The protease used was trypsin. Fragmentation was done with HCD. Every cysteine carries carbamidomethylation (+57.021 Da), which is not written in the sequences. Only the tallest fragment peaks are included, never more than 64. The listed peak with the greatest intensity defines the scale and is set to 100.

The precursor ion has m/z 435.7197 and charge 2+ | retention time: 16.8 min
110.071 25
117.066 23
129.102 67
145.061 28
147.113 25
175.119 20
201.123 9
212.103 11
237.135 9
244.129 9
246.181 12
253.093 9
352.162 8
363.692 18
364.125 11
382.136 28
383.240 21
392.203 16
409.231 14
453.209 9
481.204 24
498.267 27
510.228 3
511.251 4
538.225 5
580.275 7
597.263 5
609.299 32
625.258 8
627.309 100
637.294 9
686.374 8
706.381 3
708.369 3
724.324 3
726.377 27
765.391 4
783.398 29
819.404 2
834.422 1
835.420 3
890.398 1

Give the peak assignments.
y1 +K = 147.113, y2 +V = 246.181, y3 +H = 383.240, y4 +D = 498.267, y5 +E = 627.309, y6 +V = 726.377, y6^2 = 363.692, y7 +G = 783.398, y7^2 = 392.203, b2 +SG = 145.061, b3 +V = 244.129, b6 +EDH = 625.258, b7 +V = 724.324, y1-H2O = 129.102, y5-H2O = 609.299, y6-H2O = 708.369, y7-H2O = 765.391, a2 = 117.066, a6 = 597.263, internal HV = 237.135, internal DH = 253.093, internal DHV = 352.162, internal EDH-H2O = 364.125, internal EDH = 382.136, internal VEDH = 481.204, Imm-H = 110.071

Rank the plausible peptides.
SGVEDHVK [near certain]

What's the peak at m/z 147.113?
The identity of the m/z 147.113 peak is y1: the last residue (K), charge 1+.